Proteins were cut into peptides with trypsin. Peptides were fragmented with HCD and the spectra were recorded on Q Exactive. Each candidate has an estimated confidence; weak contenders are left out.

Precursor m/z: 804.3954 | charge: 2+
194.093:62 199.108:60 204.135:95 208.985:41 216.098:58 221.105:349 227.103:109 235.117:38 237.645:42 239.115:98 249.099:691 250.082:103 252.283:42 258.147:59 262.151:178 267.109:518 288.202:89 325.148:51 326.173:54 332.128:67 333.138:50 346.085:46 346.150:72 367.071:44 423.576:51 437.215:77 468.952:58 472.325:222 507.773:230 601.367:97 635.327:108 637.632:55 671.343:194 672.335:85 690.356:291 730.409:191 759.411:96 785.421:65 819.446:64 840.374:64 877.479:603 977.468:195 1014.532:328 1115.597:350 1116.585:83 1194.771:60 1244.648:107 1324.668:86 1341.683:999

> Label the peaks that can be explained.
1341.68 = y11; 249.10 = b2-H2O; 877.48 = y7; 267.11 = b2; 1014.53 = y8; 507.77 = y8²⁺; 472.33 = y4; 671.34 = y11²⁺; 730.41 = y6; 227.10 = PE internal; 239.12 = a2; 601.37 = y5; 288.20 = y2; 346.15 = b3-H2O; 199.11 = PE-CO internal; 235.12 = HP internal

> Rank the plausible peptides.
EHPETHFEELALR
Confidence: high, 99%
Competing matches: none close